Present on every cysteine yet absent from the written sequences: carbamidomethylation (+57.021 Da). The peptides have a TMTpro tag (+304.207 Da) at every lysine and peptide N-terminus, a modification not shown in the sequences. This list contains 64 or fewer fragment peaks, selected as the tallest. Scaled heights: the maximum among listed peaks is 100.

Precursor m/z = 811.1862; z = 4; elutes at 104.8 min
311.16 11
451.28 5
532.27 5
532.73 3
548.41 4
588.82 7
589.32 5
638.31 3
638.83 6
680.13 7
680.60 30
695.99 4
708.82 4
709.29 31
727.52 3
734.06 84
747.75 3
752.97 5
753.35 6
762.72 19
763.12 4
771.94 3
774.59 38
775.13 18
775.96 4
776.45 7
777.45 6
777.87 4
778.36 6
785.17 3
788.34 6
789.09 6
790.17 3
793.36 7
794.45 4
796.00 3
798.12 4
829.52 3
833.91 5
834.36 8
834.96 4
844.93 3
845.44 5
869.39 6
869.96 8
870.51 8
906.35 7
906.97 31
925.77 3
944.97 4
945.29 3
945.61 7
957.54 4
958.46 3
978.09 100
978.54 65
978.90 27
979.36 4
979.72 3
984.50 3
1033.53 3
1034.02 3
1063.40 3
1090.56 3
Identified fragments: 311.16 -> y2+, 957.54 -> y5+, 1033.53 -> y12++, 709.29 -> b3+, 1063.40 -> b6+, 834.36 -> b11++, 906.97 -> b15+++, 978.09 -> b17+++
Ranked matches:
  LMCPQEIVDYIADKKDVYE, confident
Mods: only the fixed ones | Monoisotopic mass: 3240.7232 Da | Precursor error: -2.3 ppm | Bonds covered: 7 of 18 | From protein: Acyl carrier protein, mitochondrial (NDUFAB1, O14561) | Position in protein: 138-156 | Protein's organism: Homo sapiens | Precursor neutral mass: 3240.716 Da

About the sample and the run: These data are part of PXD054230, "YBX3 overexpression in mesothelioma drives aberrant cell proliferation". The sample comes from Homo sapiens. Experimental condition: material: cultured cells; mixed conditions: mesothelioma patient-derived cell lines 7T, 8T, 13T and healthy primary control cells. Proteins were cut into peptides with trypsin. How were the spectra acquired? On Orbitrap Fusion Lumos, using CID. Fragments were measured at unit resolution, so match them within 0.5 m/z.